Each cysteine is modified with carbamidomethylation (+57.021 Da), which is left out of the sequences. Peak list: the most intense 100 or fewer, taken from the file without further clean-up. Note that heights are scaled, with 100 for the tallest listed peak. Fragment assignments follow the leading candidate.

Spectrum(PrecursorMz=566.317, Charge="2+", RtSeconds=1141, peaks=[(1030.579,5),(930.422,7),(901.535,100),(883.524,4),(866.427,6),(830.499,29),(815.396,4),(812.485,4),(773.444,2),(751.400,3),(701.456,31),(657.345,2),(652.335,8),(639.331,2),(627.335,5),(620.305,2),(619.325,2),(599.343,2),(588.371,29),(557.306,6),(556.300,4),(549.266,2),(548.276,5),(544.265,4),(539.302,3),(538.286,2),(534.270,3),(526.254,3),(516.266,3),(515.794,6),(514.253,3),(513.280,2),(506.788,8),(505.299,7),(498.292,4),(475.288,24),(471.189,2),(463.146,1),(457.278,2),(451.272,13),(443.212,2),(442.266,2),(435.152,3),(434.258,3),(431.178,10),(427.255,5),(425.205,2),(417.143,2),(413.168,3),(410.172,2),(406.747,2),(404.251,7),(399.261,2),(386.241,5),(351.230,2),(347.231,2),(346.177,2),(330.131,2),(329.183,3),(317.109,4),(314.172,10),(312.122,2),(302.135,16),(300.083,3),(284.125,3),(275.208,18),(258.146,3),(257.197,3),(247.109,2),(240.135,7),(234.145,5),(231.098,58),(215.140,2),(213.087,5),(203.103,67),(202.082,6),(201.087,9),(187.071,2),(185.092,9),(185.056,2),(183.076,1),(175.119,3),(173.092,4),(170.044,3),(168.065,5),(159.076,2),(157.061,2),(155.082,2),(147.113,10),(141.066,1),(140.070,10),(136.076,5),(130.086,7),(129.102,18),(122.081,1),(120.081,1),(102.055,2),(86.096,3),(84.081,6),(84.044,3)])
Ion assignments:
84.044  Imm-E-H2O
84.081  Imm-K-NH3
86.096  Imm-L/I
102.055  Imm-E
129.102  y1-H2O
130.086  y1-NH3
147.113  y1
173.092  int(EA-CO)
183.076  int(EA-H2O)
201.087  int(EA)
203.103  a2
213.087  b2-H2O
231.098  b2
240.135  int(EK-H2O)
257.197  y2-H2O
258.146  int(EK)
275.208  y2
284.125  b3-H2O
302.135  b3
312.122  int(EAE-H2O)
314.172  int(AEL)
329.183  int(AEK)
330.131  int(EAE)
351.230  y6++
386.241  y3-H2O
404.251  y3
406.747  y7-H2O++
413.168  b4-H2O
427.255  int(AELL)
431.178  b4
442.266  y8-H2O++
443.212  int(EAEL)
451.272  y8++
457.278  y4-H2O
475.288  y4
506.788  y9-H2O++
515.794  y9++
516.266  a5
526.254  b5-H2O
544.265  b5
557.306  p-H2O++
588.371  y5
639.331  b6-H2O
657.345  b6
701.456  y6
812.485  y7-H2O
830.499  y7
883.524  y8-H2O
901.535  y8
1030.579  y9
Best hit: TEAELLAEKK - 99%
PTMs: none; Formula: C49H86N12O18; Monoisotopic mass: 1130.6183 Da; Explained intensity: 77%; Bonds covered: 9 of 9

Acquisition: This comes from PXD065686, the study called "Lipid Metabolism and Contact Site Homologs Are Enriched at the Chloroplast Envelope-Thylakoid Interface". The sample was prepared from Lathyrus oleraceus. The digestion used trypsin. For these measurements the instrument was Orbitrap Eclipse.